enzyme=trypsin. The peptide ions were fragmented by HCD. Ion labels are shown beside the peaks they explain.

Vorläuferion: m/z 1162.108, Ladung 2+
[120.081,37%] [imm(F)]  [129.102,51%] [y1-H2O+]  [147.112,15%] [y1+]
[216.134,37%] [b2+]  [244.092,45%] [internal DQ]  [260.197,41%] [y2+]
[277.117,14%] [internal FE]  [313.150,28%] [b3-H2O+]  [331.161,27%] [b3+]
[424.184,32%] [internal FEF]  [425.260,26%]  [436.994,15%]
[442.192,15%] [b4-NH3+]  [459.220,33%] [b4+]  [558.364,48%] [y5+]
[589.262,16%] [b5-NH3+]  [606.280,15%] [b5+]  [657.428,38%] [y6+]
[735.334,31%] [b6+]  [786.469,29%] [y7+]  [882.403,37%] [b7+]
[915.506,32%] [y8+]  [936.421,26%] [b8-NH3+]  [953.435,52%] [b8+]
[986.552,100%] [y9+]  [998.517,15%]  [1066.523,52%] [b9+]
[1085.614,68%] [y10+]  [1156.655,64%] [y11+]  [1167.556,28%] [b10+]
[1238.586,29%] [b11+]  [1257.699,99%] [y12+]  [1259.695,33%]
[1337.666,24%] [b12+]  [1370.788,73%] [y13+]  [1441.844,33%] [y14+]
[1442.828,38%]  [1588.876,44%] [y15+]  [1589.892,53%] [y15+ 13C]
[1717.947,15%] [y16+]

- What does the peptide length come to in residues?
  The peptide is 21 residues long.

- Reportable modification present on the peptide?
  No, none to report.

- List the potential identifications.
  SKDQFEFALTAVAEEVNAILK
Estimated confidence: 99%

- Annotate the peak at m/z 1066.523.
  You are looking at b9+ at m/z 1066.523, which corresponds to the first 9 residues (SKDQFEFAL), charge 1+.

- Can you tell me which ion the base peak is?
  What appears at m/z 986.552 is y9+, namely the last 9 residues (AEEVNAILK), charge 1+.

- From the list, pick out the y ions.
  y1, y2, y5, y6, y7, y8, y9, y10, y11, y12, y13, y14, y15 and y16.

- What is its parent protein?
  Receptor-type tyrosine-protein phosphatase-like N (PTPRN, Q16849), residues 955 to 975.